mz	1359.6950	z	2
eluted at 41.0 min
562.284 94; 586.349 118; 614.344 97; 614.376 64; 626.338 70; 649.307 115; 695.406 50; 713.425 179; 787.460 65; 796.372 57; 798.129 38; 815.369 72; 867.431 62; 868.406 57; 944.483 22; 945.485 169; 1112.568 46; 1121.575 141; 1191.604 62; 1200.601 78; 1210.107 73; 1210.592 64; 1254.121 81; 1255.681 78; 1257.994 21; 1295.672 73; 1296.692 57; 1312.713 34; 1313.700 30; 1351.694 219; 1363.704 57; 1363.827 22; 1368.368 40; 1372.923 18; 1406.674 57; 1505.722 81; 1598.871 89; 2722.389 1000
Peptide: LVSGGSLVAC[+57.0215]PATVGSAAPVGAFSC[+57.0215]QVR
Confidence: probable, 90%
Modifications: carbamidomethylation on C10 and carbamidomethylation on C25; Elemental formula: C116H192N34O37S2; Monoisotopic mass: 2717.3629 Da; Species: Caulobacter vibrioides; Observed mass: 2717.375 Da
Peaks accounted for:
y4: 562.28
b7: 614.34
y5: 649.31
b8-H2O: 695.41
b8: 713.43
y6: 796.37
y7: 867.43
b10: 944.48
b12: 1112.57
y11: 1191.60
y25++: 1210.11
b14: 1312.71
b15-H2O: 1351.69
y14: 1406.67

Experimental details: Derived from Caulobacter vibrioides NA1000. Sample conditions: strain: NA1000; medium: PYE. Protein digestion was performed with trypsin. MS instrument: timsTOF Pro.